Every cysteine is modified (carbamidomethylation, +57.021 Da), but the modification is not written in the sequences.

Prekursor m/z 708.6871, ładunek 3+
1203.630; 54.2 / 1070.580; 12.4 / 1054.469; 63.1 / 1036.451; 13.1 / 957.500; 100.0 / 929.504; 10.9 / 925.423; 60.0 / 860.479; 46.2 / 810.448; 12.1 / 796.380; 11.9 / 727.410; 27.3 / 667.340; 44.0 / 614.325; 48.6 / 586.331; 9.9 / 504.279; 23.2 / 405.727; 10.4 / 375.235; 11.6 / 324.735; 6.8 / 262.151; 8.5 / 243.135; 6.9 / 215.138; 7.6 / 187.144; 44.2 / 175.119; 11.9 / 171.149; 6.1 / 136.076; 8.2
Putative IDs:
1. RQVTEITEIEEEYEISR (very strong, 99%)
Mods: none
Chemical formula: C90H146N24O35
Mass error: +0.6 ppm
Explained intensity: 83%
Backbone bonds with an ion: 11 of 16
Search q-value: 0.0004
Protein match: Titin (Ttn, A2ASS6)
Species: Mus musculus
Residues the ladder does not order: R1-E5, T7-E8
Assigned peaks:
- 136.076: immonium Y
- 175.119: y1
- 187.144: int. IT-CO
- 215.138: int. IT
- 243.135: int. EI
- 262.151: y2
- 375.235: y3
- 405.727: b7-H2O++
- 504.279: y4
- 586.331: a5
- 614.325: b5
- 667.340: y5
- 727.410: b6
- 796.380: y6
- 810.448: b7-H2O
- 925.423: y7
- 929.504: a8
- 957.500: b8
- 1036.451: y8-H2O
- 1054.469: y8
- 1070.580: b9

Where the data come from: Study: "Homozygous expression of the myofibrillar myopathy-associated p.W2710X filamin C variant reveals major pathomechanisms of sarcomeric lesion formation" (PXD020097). Taxonomy: Mus musculus. Sample details: material: soleus muscle fiber sarcoplasm, laser-microdissected; extract: tryptic digest. Digestion enzyme: trypsin. Acquisition was done on Q Exactive.